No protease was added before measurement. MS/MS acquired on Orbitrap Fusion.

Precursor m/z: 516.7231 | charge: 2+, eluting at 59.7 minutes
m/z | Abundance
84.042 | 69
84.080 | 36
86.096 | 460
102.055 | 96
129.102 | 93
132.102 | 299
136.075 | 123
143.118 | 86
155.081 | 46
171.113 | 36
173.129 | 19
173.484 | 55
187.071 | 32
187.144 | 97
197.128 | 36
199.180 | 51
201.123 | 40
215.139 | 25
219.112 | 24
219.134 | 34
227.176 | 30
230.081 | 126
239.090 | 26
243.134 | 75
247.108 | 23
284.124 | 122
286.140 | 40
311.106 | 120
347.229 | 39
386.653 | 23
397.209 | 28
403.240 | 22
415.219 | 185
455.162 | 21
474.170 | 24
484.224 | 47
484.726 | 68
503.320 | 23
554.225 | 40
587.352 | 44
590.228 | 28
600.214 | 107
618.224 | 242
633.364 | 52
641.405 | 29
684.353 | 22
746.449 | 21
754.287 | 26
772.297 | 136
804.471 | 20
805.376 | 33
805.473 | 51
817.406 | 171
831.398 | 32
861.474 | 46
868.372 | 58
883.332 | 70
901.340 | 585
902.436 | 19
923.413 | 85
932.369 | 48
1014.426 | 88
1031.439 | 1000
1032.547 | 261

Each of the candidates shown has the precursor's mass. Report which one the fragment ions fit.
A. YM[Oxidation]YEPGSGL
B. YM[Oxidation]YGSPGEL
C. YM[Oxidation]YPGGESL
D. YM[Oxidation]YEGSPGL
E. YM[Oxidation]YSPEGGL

Answer: B

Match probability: 0.99
Marked peaks: {"immonium L/I": 86.096, "immonium E": 102.055, "y1": 132.102, "immonium Y": 136.075, "internal PG": 155.081, "internal GE": 187.071, "y2-18": 243.134, "b2-64": 247.108, "internal PGE": 284.124, "b2": 311.106, "y4-18": 397.209, "y4": 415.219, "internal M[Oxidation]YGS": 455.162, "b3": 474.170, "b5-64": 554.225, "a5": 590.228, "b5-18": 600.214, "b5": 618.224, "b7-18": 754.287, "b7": 772.297, "y8-64": 805.376, "b8-18": 883.332, "b8": 901.340}
Probably co-isolated: GLDIEGVKTV [z=2] - b2 171.113, y2 219.134, b3 286.140, y3 347.229, y5 503.320, b7 684.353